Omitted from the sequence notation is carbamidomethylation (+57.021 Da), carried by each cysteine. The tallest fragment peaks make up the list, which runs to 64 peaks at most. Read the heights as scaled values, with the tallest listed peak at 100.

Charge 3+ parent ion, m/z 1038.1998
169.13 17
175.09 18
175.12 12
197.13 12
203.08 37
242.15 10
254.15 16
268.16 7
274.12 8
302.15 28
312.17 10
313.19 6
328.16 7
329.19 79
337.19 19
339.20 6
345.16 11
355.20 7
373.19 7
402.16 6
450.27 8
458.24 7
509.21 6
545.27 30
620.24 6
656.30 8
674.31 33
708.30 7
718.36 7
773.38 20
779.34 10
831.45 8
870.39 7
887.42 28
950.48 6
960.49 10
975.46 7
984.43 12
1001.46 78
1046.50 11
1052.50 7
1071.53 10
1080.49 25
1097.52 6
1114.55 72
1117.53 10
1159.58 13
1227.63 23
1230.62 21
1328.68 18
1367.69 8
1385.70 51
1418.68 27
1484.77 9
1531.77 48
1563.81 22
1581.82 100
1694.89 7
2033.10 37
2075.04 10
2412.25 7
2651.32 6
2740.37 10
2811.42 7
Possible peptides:
#1 MAVAAQEGNAHPLGALPVGTLINNVESEPGR (99%)
Molecular formula: C133H218N40O44S
Theoretical neutral mass: 3111.5771 Da
Mass error: +0.1 ppm
Bond coverage: 20 of 30
Precursor neutral mass: 3111.578 Da
Residues whose order the peaks leave open: M1-A2, A5-E7, G8-H11, P12-A15, P29-G30
What each peak is: 175.12 [y1]; 329.19 [y3]; 458.24 [y4]; 545.27 [y5]; 674.31 [y6]; 773.38 [y7]; 887.42 [y8]; 1001.46 [y9]; 1114.55 [y10]; 1227.63 [y11]; 1328.68 [y12]; 1385.70 [y13]; 1484.77 [y14]; 1581.82 [y15]; 1694.89 [y16]; 2033.10 [y20]; 2412.25 [y24]; 2740.37 [y27]; 2811.42 [y28]; 203.08 [b2]; 302.15 [b3]; 373.19 [b4]; 1080.49 [b11]; 1418.68 [b15]; 1531.77 [b16]; 312.17 [y3-NH3]; 656.30 [y6-H2O]; 870.39 [y8-NH3]; 984.43 [y9-NH3]; 1097.52 [y10-NH3]; 1367.69 [y13-H2O]; 1563.81 [y15-H2O]; 175.09 [a2]; 1052.50 [a11]; 169.13 [int(PV-CO)]; 197.13 [int(PV)]; 242.15 [int(AVA)]; 254.15 [int(PVG)]; 313.19 [int(AVAA)]; 339.20 [int(PLGA)]; 355.20 [int(PVGT)]

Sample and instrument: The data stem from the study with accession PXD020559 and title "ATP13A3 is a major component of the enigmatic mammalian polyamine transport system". Taxon: Cricetulus griseus. Recorded for this sample: strain: CHO cells; material: cells; extract: membrane fraction. Enzymatic digestion was performed using trypsin. Analysis was carried out on Q Exactive HF. Processing: isotope clusters collapsed and converted to charge 1; other peaks left as measured.